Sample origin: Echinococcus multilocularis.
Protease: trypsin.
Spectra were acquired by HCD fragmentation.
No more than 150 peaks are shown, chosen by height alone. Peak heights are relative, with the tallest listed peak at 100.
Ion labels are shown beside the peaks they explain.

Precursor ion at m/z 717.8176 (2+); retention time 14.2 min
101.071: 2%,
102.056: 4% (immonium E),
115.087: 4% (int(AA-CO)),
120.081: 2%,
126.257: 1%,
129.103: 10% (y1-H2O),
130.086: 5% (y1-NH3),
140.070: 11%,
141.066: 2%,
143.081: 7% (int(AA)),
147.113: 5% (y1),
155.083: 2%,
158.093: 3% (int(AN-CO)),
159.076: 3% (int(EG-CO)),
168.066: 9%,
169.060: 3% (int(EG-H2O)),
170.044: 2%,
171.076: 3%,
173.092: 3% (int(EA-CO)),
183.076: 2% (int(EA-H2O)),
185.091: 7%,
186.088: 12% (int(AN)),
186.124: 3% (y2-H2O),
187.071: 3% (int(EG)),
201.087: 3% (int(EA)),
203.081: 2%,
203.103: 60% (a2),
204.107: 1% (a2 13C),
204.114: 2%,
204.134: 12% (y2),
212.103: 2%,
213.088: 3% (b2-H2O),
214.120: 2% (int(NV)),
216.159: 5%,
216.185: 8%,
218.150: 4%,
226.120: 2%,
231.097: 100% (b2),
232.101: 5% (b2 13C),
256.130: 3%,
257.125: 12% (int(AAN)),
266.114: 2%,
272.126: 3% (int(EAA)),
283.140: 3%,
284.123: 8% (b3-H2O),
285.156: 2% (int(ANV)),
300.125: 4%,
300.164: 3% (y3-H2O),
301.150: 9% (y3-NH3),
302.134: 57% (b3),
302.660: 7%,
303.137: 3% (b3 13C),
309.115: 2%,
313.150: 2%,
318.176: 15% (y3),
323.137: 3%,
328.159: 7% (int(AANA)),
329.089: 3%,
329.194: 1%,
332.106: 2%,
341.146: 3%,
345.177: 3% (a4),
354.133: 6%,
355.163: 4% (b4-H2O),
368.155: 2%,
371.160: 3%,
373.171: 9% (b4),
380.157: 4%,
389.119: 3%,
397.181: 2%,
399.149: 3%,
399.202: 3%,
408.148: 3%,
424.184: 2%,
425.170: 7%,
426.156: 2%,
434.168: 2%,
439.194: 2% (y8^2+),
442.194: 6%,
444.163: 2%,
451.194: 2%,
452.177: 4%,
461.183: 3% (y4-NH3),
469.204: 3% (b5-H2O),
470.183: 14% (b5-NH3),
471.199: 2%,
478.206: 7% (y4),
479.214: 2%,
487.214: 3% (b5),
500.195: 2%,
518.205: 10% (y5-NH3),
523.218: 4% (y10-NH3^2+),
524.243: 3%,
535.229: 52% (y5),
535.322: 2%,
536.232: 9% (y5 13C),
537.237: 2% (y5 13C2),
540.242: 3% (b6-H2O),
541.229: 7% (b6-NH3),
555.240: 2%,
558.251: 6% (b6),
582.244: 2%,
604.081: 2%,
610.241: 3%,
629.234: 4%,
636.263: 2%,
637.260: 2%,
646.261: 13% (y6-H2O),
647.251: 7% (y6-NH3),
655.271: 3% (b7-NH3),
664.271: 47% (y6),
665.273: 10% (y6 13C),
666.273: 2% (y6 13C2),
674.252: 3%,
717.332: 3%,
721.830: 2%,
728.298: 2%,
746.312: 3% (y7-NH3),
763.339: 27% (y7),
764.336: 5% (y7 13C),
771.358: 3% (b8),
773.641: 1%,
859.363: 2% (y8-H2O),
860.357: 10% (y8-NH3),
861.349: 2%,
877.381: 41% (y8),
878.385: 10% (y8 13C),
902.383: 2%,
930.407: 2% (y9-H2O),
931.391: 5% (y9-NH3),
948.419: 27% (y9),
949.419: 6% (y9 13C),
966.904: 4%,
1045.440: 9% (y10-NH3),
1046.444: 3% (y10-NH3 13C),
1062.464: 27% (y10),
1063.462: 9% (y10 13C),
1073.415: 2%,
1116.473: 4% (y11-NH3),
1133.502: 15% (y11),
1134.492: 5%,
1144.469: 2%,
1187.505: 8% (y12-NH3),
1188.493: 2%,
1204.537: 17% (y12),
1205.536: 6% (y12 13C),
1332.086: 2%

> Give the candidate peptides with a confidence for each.
TEAANANVEGC(cam)NGK, 99%

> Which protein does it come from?
TSP1 (EmuJ_000355800, B6VFH3), residues 210 to 223.

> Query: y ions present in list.
y1, y2, y3, y4, y5, y6, y7, y8, y9, y10, y11 and y12.

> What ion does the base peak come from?
Ion b2 is the peak at m/z 231.097: the first 2 residues (TE), charge 1+.

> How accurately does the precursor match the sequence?
A theoretical m/z of 717.8175 puts the error at +0.1 ppm.